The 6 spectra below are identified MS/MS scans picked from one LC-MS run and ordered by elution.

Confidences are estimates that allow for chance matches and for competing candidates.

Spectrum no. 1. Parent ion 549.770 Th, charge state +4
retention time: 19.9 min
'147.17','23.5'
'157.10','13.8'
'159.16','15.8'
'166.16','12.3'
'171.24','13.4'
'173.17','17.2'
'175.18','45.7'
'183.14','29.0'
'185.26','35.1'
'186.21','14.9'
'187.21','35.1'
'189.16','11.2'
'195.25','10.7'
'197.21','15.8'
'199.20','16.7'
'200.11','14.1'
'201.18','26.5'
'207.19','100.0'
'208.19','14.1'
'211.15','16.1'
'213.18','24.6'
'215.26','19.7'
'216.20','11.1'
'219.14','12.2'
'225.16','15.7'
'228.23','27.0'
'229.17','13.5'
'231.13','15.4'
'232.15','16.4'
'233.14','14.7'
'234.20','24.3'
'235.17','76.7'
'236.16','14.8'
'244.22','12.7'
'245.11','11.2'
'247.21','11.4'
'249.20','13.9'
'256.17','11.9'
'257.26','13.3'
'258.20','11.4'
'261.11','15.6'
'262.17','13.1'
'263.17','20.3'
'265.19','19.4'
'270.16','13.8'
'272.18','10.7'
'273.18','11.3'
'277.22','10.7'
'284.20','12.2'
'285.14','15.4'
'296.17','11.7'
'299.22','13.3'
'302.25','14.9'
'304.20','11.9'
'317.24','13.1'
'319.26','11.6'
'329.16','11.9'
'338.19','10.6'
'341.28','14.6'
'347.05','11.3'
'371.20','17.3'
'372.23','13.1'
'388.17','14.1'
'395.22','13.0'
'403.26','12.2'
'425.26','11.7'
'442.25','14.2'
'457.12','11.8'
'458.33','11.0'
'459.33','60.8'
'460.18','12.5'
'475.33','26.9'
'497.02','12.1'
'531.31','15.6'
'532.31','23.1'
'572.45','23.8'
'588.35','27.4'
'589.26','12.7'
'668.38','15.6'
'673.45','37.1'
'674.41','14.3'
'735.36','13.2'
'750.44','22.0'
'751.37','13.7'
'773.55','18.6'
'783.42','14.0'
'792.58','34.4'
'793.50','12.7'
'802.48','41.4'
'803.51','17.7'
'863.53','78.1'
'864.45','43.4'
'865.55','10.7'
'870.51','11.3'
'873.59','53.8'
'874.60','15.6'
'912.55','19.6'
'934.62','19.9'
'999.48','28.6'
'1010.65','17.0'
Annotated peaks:
459.33,y4
873.59,y8
175.18,y1
802.48,y7
673.45,y6
228.23,b2
572.45,y5
803.51,y7 13C
1010.65,y9
211.15,b2-17
874.60,y8 13C
674.41,y6 13C
442.25,y4-17 or b11^3+
257.26,y2-17
460.18,y4 13C
Best candidate: LNFSHGTHEYHAETIANVR
Reliability: almost certain, 99%
Explained intensity: 20% | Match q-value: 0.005 | Observed mass: 2195.051 Da

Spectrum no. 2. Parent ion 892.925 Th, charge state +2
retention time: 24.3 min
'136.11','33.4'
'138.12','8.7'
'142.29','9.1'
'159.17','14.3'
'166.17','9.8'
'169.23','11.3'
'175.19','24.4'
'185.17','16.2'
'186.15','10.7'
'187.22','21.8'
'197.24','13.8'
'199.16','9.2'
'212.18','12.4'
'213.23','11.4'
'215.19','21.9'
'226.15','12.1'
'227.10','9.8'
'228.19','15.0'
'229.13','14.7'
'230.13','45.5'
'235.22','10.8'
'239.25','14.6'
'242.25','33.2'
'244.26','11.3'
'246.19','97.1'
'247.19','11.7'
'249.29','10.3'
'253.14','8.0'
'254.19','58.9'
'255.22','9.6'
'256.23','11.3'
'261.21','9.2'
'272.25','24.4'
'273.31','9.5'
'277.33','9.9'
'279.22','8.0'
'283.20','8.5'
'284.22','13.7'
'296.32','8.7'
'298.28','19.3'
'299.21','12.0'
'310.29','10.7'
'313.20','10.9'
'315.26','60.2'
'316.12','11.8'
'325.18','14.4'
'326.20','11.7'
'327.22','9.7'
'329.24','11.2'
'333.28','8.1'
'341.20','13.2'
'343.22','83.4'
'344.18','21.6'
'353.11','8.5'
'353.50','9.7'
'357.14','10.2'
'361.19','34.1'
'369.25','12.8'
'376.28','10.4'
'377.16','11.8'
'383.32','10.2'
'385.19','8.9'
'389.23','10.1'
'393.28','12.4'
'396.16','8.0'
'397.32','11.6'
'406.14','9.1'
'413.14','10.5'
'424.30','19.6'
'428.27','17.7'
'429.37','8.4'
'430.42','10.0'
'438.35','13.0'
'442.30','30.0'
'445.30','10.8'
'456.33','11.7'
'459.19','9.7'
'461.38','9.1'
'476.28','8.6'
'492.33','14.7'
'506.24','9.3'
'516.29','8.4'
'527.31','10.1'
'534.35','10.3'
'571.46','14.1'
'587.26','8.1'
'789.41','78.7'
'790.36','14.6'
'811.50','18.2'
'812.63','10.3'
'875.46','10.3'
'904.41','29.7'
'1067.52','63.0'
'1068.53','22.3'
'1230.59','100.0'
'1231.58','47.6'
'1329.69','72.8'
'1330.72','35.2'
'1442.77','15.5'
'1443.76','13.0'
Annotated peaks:
1230.59,y10
246.19,y2
343.22,b4
789.41,y7
1329.69,y11
1067.52,y9
315.26,a4
254.19,b3-18
1231.58,y10 13C
1330.72,y11 13C
361.19,y3
136.11,imm Y
904.41,y8
175.19,y1
272.25,b3
1068.53,y9 13C
215.19,b2
187.22,a2
428.27,a5
1442.77,y12
228.19,y2-18
790.36,y7 13C
325.18,b4-18
197.24,b2-18
1443.76,y12 13C
438.35,b5-18
456.33,b5
244.26,a3
534.35,y9^2+
527.31,a6
459.19,y4-17
476.28,y4
587.26,y5-17
Best candidate: LTGAIVYYDGQQDDAR
Reliability: almost certain, 99%
Explained intensity: 57% | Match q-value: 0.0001 | Observed mass: 1783.835 Da

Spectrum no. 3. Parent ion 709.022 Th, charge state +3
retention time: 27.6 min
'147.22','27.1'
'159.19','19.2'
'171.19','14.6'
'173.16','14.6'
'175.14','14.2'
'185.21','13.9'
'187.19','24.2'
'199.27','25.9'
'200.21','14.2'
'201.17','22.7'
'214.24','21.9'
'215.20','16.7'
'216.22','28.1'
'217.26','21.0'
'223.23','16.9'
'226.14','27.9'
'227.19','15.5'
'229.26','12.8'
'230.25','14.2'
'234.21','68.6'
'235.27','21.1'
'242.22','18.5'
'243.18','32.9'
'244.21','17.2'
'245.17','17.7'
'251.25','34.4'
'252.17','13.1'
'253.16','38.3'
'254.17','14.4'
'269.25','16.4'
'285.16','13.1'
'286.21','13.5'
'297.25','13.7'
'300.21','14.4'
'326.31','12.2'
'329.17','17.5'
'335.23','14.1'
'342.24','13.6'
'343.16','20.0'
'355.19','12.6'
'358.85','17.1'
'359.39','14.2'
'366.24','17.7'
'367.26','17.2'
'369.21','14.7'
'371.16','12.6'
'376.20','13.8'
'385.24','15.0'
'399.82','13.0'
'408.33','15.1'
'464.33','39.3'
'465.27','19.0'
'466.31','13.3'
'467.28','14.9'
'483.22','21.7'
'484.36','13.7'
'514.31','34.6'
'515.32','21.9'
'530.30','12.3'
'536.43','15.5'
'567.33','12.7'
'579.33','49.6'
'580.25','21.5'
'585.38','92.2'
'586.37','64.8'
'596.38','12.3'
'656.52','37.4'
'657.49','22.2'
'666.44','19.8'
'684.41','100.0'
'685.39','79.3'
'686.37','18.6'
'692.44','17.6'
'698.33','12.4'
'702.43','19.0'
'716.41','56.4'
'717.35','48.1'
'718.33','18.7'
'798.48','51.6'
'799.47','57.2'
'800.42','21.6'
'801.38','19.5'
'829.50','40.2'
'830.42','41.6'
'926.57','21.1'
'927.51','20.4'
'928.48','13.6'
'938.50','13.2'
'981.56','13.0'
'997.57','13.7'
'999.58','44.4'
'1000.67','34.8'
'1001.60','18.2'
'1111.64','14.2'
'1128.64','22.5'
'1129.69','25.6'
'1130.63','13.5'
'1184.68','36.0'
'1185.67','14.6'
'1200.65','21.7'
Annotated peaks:
684.41,b6
585.38,b5
234.21,y2
716.41,y6
798.48,b7
579.33,y5
999.58,y9
829.50,y7
464.33,y4
1000.67,y9 13C
514.31,b4
216.22,y2-18
147.22,y1
1128.64,y10
580.25,y5 13C
926.57,b8
358.85,y6^2+
385.24,b3
997.57,b9
286.21,b2
399.82,b7^2+
567.33,b5-18
698.33,y6-18
Best candidate: ERVEAVNQAEGIIHDTESK
Reliability: almost certain, 99%
Explained intensity: 34% | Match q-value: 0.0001 | Observed mass: 2124.044 Da

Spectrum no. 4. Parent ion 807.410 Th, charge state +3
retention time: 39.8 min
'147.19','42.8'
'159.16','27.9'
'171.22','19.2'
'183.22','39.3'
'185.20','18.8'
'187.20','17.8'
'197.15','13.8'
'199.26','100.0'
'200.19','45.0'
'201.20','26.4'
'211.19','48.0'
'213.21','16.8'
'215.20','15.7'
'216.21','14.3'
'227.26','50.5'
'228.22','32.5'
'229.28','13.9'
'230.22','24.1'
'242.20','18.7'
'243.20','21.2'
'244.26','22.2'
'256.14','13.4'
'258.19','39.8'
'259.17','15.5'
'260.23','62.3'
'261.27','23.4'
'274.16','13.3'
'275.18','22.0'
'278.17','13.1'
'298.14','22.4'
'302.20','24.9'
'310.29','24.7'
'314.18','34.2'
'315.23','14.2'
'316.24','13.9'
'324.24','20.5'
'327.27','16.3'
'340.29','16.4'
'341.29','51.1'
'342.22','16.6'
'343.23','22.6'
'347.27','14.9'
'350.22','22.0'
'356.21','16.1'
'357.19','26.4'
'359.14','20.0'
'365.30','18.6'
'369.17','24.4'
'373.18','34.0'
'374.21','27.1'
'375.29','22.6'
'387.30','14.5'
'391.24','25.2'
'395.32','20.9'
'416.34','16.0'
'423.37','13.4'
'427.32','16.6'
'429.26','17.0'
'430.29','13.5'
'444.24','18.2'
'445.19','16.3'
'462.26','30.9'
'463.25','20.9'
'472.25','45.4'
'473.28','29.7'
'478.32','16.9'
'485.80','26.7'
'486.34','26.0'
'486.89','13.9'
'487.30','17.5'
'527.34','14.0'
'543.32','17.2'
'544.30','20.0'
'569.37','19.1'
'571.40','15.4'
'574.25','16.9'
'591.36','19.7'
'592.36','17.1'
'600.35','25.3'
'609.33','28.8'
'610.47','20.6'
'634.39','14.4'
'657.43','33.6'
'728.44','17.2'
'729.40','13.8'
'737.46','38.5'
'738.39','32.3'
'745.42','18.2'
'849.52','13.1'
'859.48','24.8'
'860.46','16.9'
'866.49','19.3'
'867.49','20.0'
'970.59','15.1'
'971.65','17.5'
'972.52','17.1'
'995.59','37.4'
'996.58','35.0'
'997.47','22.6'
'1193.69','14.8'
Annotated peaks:
199.26,a2
260.23,y2
341.29,b3
227.26,b2
147.19,y1
737.46,y7
995.59,y9
462.26,y4
609.33,y5
485.80,b8^2+
375.29,y3
243.20,y2-17
324.24,b3-17
866.49,y8
242.20,y2-18
728.44,b6
970.59,b8
Best candidate: ILNLHHNQIDNIEEGAFSDLK
Reliability: almost certain, 99%
Explained intensity: 25% | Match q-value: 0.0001 | Observed mass: 2419.208 Da

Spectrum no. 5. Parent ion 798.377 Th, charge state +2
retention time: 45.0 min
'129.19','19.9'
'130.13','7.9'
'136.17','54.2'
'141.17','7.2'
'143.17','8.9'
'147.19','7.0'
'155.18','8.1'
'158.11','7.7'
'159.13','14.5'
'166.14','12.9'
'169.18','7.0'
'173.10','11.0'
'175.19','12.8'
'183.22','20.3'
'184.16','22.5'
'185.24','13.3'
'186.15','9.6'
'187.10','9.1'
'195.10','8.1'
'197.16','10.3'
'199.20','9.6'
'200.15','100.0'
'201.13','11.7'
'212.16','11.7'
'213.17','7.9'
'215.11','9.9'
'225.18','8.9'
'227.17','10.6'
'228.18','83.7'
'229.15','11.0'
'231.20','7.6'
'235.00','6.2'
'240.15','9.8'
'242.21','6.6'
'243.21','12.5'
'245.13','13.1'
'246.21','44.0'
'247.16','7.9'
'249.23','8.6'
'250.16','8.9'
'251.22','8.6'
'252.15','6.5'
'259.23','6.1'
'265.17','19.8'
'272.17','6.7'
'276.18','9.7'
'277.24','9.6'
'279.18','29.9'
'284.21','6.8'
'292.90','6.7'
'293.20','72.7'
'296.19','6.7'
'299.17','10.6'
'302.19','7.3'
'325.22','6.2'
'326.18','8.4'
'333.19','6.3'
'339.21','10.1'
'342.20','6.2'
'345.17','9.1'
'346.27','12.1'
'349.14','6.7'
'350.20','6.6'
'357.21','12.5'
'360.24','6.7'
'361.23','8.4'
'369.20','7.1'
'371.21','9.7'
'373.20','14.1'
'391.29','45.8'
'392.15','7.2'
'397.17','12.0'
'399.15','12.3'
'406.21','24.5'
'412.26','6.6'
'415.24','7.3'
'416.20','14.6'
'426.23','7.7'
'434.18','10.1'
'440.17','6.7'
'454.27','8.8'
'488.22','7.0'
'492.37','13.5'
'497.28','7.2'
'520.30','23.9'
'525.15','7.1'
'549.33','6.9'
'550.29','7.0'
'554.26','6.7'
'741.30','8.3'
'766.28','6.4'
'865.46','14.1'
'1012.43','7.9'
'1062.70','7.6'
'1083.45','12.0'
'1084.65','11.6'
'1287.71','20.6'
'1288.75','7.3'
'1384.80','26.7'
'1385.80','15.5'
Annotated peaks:
228.18,y2-18
246.21,y2
1384.80,y12
184.16,a2
1287.71,y11
1385.80,y12 13C
865.46,y7
175.19,y1
1083.45,y9
212.16,b2
361.23,y3
195.10,b2-17
1012.43,y8
158.11,y1-17
1288.75,y11 13C
349.14,b4-17
766.28,y6
Best candidate: NPPGFAFVEFEDAR
Reliability: highly likely, 90%
Explained intensity: 23% | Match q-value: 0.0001 | Observed mass: 1594.739 Da

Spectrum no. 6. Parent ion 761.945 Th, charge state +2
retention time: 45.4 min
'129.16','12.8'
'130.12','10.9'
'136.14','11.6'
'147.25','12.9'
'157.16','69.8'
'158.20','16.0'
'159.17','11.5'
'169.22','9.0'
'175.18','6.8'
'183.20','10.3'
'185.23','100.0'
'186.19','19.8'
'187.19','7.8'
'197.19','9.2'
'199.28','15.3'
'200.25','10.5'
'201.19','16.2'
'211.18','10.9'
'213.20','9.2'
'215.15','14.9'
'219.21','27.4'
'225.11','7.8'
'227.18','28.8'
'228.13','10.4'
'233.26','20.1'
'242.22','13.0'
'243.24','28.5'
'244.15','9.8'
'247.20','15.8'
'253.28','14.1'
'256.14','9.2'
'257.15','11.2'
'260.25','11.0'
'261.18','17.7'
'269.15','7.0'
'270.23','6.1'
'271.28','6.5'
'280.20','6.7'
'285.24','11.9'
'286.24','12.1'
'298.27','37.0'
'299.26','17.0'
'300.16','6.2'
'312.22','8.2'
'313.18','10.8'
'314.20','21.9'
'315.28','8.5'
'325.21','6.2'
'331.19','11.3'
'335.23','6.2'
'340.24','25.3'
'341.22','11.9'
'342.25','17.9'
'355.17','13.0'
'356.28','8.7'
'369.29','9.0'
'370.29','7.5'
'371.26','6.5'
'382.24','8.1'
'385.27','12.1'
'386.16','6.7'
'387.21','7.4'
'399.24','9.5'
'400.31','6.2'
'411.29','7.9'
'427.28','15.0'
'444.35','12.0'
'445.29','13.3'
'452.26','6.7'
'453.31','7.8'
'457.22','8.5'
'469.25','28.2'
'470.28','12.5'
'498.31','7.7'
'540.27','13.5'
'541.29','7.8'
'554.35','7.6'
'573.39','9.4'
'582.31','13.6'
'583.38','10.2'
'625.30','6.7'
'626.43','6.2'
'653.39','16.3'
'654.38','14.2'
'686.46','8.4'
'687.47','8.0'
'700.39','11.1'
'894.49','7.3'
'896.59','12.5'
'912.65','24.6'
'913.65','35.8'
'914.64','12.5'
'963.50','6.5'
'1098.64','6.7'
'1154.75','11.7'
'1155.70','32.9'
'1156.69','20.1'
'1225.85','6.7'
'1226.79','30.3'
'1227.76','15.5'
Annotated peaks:
185.23,b2
157.16,a2
298.27,b3
243.24,y2-17
912.65,y8
314.20,y3-17
427.28,y4-17
540.27,b7
242.22,y2-18
147.25,y1
129.16,y1-18
444.35,y4
1154.75,y12
331.19,y3
260.25,y2
573.39,y5
369.29,b4
686.46,y6
894.49,y8-18
1225.85,y13
280.20,b3-18
Best candidate: ALIAGGGAPEIELALK
Reliability: almost certain, 99%
Explained intensity: 31% | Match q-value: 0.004 | Observed mass: 1521.875 Da

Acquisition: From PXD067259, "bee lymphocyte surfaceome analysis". Material from Apis mellifera was analysed. The study maps the cell surface proteome (surfaceome) of honey bee hemocytes to catalogue proteins that mediate immune cell interactions. Hemocytes were shaved with trypsin to release surface peptides, which were analysed by shotgun proteomics alongside transcriptomics. The sample: material: hemocytes; extract: cell-surface tryptic shaving peptides. Proteolysis was carried out with trypsin. Setup: Orbitrap Exploris 240, HCD. Fragments were measured at unit resolution, so match them within 0.5 m/z.